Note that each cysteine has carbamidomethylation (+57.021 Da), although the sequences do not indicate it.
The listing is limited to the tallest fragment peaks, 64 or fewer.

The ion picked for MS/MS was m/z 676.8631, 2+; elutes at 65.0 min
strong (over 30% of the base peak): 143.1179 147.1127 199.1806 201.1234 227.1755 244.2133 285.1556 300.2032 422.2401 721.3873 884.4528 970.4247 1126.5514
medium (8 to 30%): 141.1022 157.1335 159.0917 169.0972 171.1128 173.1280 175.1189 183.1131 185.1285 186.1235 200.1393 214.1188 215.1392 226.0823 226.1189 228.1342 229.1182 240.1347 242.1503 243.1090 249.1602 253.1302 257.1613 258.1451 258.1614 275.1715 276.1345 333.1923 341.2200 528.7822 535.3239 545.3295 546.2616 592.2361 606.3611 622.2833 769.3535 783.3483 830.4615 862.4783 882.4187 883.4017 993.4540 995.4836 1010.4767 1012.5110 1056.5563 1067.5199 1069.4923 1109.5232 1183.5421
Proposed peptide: ILNQYDAIFQK (firm)
Modified residues: none | Chemical formula: C63H97N15O18 | Calculated mass: 1351.7136 Da | Mass error: -1.4 ppm | Intensity explained: 34% | Bonds covered: 9 of 10 | Order taken from the database: none
Annotation: 147.1127 y1, 199.1806 a2, 227.1755 b2, 257.1613 y2-H2O, 258.1451 y2-NH3, 275.1715 y2, 341.2200 b3, 422.2401 y3, 535.3239 y4, 606.3611 y5, 721.3873 y6, 884.4528 y7, 995.4836 y8-NH3, 1012.5110 y8, 1109.5232 y9-NH3, 1126.5514 y9

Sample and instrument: The sample under study is from Entamoeba histolytica HM-1:IMSS. For digestion, trypsin was used. Data acquired on Orbitrap Fusion Lumos.